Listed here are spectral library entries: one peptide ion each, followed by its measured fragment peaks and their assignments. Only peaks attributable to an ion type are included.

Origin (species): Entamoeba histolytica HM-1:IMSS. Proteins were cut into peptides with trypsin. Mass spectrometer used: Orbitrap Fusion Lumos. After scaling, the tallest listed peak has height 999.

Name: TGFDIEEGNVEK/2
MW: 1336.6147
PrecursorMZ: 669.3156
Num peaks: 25
147.113 395 y1
159.076 482 b2
177.102 155 internal GF-CO
201.124 322 internal DI-CO
205.097 118 internal GF
229.118 165 internal DI
235.108 101 internal FD-CO
258.145 179 y2-H2O
263.103 250 internal FD
276.155 218 y2
306.145 235 b3
320.124 250 internal GFD
375.225 116 y3
403.162 111 b4-H2O
421.172 736 b4
546.288 464 y5
657.319 114 y6-H2O
675.331 470 y6
786.361 168 y7-H2O
804.373 999 y7
917.457 700 y8
1014.477 94 y9-H2O
1032.484 937 y9
1179.548 137 y10
1236.578 128 y11
How sure: very strong

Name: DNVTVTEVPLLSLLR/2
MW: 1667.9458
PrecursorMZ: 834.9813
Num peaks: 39
173.128 97 internal VT-CO
175.119 119 y1
183.113 32 internal VT-H2O
186.124 26 internal NV-CO
201.124 119 internal VT
202.082 73 a2
211.144 27 internal PL
212.066 66 b2-H2O
213.051 64 b2-NH3
214.119 29 internal NV
227.176 22 internal LL
230.077 856 b2
231.098 26 internal TE
301.151 57 a3
302.171 37 internal TVT
312.119 32 b3-NH3
312.156 34 internal VTE-H2O
324.229 27 internal PLL
329.146 219 b3
330.168 29 internal VTE
401.285 34 y3
412.183 490 b4-H2O
430.193 179 b4
488.319 72 y4
511.251 159 b5-H2O
524.343 23 internal PLLSL
601.405 25 y5
612.297 32 b6-H2O
613.288 27 b6-NH3
630.310 31 b6
741.339 31 b7-H2O
794.516 45 y7-NH3
811.539 903 y7
910.608 379 y8
1039.649 325 y9
1140.697 999 y10
1239.766 341 y11
1322.800 25 y12-H2O
1340.814 478 y12
How sure: very strong

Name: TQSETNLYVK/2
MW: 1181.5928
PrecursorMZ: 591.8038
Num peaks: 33
129.102 130 y1-H2O
130.086 119 y1-NH3
136.076 142 Imm-Y
147.113 250 y1
199.072 29 internal SE-H2O
202.119 98 a2
212.103 93 b2-H2O
213.087 59 b2-NH3
216.098 61 internal QS
217.082 40 internal SE
228.134 25 internal NL
230.113 593 b2
246.181 160 y2
299.134 33 b3-H2O
300.119 32 b3-NH3
317.145 58 b3
329.182 64 internal TNL
345.140 24 internal QSE
391.198 41 internal NLY
409.244 227 y3
432.173 56 internal SETN
458.225 24 internal ETNL
492.246 38 internal TNLY
522.329 85 y4
532.274 125 y9-H2O(2+)
636.371 94 y5
737.418 228 y6
756.352 29 b7-H2O
848.452 32 y7-H2O
866.460 168 y7
935.482 69 y8-H2O
953.492 999 y8
1064.524 128 y9-NH3
How sure: very strong

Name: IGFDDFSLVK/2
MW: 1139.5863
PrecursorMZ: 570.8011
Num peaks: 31
120.081 999 Imm-F
129.102 134 y1-H2O
130.086 94 y1-NH3
143.118 112 a2
147.113 189 y1
171.113 278 b2
177.102 112 internal GF-CO
201.123 59 internal SL
205.097 50 internal GF
217.097 26 internal FS-H2O
235.108 67 internal FS
246.181 121 y2
263.102 50 internal FD
320.123 30 internal GFD
332.125 32 internal DFS-H2O
350.134 34 internal DFS
359.265 79 y3
378.130 63 internal FDD
433.207 26 b4
435.150 35 internal GFDD
446.297 142 y4
465.161 51 internal DDFS
593.365 164 y5
708.392 213 y6
754.338 26 a7
764.320 49 b7-H2O
782.336 57 b7
823.419 378 y7
970.487 243 y8
1009.499 24 y9-H2O
1027.508 900 y9
How sure: very strong

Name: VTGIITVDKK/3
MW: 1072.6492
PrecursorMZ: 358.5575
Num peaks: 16
129.102 250 y1-H2O
130.086 135 y1-NH3
147.113 265 y1
173.128 999 a2
183.113 24 b2-H2O
201.123 177 b2
240.134 27 b3-H2O
272.160 65 internal TGI
275.207 107 y2
343.234 38 a4
371.228 25 b4
390.236 64 y3
489.304 79 y4
590.350 194 y5
685.419 20 y6-H2O
703.434 202 y6
How sure: very strong

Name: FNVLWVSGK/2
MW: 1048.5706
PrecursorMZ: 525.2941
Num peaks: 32
120.081 999 Imm-F
129.102 118 y1-H2O
130.086 36 y1-NH3
147.113 74 y1
159.092 109 Imm-W
185.165 27 internal VL-CO
186.124 69 y2-H2O
187.108 24 y2-NH3
204.134 102 y2
213.160 26 internal VL
214.119 27 internal NV
234.124 90 a2
245.092 134 b2-NH3
258.160 52 internal WV-CO
262.119 608 b2
272.176 19 internal LW-CO
273.155 22 y3-H2O
286.156 29 internal WV
291.166 440 y3
300.171 94 internal LW
327.203 34 internal NVL
344.161 21 b3-NH3
361.187 109 b3
372.225 22 y4-H2O
373.187 18 internal WVS
390.235 213 y4
399.239 77 internal VLW
513.281 29 internal NVLW
576.314 363 y5
689.398 306 y6
788.465 199 y7
902.510 84 y8
How sure: very strong